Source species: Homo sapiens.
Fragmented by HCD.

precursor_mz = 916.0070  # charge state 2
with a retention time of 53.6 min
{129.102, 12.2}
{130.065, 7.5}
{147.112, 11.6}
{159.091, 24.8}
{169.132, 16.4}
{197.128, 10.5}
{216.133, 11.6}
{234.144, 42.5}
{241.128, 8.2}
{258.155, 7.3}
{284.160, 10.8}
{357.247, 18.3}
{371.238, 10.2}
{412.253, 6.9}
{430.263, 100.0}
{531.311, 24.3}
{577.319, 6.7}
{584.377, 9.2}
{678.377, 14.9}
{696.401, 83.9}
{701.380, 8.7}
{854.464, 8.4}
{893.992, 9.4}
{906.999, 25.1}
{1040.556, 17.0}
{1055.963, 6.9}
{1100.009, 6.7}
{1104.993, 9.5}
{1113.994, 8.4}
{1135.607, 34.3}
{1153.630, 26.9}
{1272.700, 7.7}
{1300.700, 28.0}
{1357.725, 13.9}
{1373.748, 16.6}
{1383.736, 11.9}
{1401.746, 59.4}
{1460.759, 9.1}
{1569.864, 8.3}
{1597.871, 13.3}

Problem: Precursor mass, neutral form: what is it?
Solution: From (m/z − 1.00728) × 2 we get 1829.999 Da.

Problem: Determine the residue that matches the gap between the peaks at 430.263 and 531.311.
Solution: The gap comes to 101.048. The residue that fits is threonine (T), residue mass 101.048.

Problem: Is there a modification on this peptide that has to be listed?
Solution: Yes; deamidation on N6.

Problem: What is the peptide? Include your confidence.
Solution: TRIPLN[+0.9840]GTWLFTPVSK
Assignment confidence: almost certain

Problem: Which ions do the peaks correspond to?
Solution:
147.112 → y1
234.144 → y2
430.263 → y4
531.311 → y5
678.377 → y6
1135.607 → y10
1460.759 → y13
258.155 → b2
371.238 → b3
696.401 → b6
854.464 → b8
1040.556 → b9
1153.630 → b10
577.319 → b10 2+
1300.700 → b11
1401.746 → b12
701.380 → b12 2+
1597.871 → b14
129.102 → y1-H2O
216.133 → y2-H2O
412.253 → y4-H2O
241.128 → b2-NH3
1383.736 → b12-H2O
1272.700 → a11
1373.748 → a12
1569.864 → a14
906.999 → p-H2O 2+
169.132 → internal PV-CO
197.128 → internal PV
284.160 → internal PVS
159.091 → immonium W

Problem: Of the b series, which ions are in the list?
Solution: b2, b3, b6, b8, b9, b10, b11, b12 and b14.

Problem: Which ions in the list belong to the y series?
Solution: y1, y2, y4, y5, y6, y10 and y13.